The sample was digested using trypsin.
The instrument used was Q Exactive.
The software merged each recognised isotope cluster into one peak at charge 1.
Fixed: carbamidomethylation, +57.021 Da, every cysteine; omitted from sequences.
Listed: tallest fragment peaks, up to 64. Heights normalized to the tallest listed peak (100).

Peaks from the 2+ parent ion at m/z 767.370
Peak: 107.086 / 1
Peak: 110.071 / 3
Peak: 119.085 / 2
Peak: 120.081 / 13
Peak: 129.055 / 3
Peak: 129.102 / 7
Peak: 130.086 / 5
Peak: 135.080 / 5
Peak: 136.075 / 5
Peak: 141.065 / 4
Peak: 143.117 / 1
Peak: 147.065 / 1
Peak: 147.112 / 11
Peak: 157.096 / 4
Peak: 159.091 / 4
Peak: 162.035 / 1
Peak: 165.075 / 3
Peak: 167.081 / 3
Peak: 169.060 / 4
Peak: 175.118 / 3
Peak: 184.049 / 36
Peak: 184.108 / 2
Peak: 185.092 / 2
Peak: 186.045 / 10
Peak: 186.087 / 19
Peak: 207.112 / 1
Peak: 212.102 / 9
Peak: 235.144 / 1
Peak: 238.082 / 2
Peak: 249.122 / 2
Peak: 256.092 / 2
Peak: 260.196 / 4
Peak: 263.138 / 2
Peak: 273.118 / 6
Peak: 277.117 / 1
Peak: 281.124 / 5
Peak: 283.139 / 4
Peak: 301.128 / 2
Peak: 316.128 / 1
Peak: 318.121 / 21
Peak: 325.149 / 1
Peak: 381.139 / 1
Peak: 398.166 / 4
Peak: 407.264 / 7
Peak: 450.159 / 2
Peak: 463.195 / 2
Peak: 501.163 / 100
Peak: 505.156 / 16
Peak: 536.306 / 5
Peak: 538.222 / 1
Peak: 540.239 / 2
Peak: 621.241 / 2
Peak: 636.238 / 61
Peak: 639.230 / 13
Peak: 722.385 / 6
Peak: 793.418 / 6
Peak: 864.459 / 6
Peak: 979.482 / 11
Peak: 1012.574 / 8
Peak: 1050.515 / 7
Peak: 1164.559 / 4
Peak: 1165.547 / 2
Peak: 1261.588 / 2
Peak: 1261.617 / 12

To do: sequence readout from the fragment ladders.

For the precursor at m/z 767.370 in charge state 2+, the neutral mass is 1532.725 Da.

y series, read from the C-terminus, starting from water plus a proton (19.018):
y1 147.112: +128.094 = K
y2 260.196: +113.084 = L/I
y3 407.264: +147.068 = F
y4 536.306: +129.042 = E
y5 722.385: +186.079 = W
y6 793.418: +71.033 = A
y7 864.459: +71.041 = A
y8 979.482: +115.023 = D
y9 1050.515: +71.033 = A
y10 1164.559: +114.044 = N
y11 1261.617: +97.058 = P
Gap between the last y ion and the whole peptide (MH+): 272.12 = a stretch of undetermined residues

b ladder as read from the N-terminus, with a proton (1.007) as the base:
b2 186.087: +185.080 = a gap consistent with A + N, or G + Q
b3 273.118: +87.031 = S

These steps get as far as <gap 185.080>SPNADAAWEFLK, leaving the gaps open. L = Leu or Ile.

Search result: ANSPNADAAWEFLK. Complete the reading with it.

185.080 = AN (calculated 185.080)
Total: 1532.726 Da calculated, 1532.725 Da from the precursor.

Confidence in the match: 0.99
Fragment assignments: 147.112 -> y1, 260.196 -> y2, 407.264 -> y3, 536.306 -> y4, 722.385 -> y5, 793.418 -> y6, 864.459 -> y7, 979.482 -> y8, 1050.515 -> y9, 1164.559 -> y10, 1261.617 -> y11, 186.087 -> b2, 273.118 -> b3, 129.102 -> y1-H2O, 130.086 -> y1-NH3, 169.060 -> b2-NH3, 256.092 -> b3-NH3, 538.222 -> b6-NH3, 283.139 -> internal PNA, 398.166 -> internal PNAD, 463.195 -> internal WEF, 540.239 -> internal PNADAA, 120.081 -> imm. F, 159.091 -> imm. W